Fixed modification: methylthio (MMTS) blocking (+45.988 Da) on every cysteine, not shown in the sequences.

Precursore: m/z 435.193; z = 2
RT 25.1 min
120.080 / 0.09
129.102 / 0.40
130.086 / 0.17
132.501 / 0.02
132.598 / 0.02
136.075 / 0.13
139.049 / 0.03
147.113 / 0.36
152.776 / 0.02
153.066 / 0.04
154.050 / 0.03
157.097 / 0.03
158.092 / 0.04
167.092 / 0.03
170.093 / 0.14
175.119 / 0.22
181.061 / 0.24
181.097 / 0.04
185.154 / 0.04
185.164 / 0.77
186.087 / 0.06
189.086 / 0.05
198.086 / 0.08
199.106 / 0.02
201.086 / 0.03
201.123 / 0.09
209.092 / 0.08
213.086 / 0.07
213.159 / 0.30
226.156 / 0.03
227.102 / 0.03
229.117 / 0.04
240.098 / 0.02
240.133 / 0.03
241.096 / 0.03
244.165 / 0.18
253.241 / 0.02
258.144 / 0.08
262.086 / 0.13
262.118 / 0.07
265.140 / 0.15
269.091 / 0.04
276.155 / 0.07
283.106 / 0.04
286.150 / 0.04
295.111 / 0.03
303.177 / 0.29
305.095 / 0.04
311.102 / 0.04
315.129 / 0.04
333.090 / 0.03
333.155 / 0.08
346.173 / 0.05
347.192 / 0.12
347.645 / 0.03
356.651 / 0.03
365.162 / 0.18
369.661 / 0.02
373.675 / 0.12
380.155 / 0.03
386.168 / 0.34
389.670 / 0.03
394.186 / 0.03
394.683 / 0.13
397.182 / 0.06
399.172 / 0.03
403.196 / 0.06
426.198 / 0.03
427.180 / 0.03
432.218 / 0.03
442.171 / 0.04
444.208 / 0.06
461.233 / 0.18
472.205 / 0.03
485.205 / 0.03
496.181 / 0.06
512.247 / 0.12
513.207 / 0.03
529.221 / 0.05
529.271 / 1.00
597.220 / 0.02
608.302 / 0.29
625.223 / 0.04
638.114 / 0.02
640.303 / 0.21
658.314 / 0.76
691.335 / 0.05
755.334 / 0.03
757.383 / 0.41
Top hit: NM(ox)FNAEK
Chance of being right: 99%
Runners-up: -
Formula: C36H56N10O13S
Explained intensity: 22%
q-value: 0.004
Organism: Marchantia polymorpha
Precursor neutral mass: 868.371 Da
Peak assignments: 147.113 -> y1, 276.155 -> y2, 347.192 -> y3, 461.233 -> y4, 608.302 -> y5, 755.334 -> y6, 262.086 -> b2, 129.102 -> y1-H2O, 130.086 -> y1-NH3, 258.144 -> y2-H2O, 444.208 -> y4-NH3, 691.335 -> y6-CH4SO, 369.661 -> y6-NH3^2, 198.086 -> b2-CH4SO, 403.196 -> precursor-CH4SO^2, 120.080 -> imm F

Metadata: Sample: Marchantia polymorpha. The peptides result from digestion with trypsin. Fragment spectra were generated by HCD and measured on Orbitrap Exploris 480.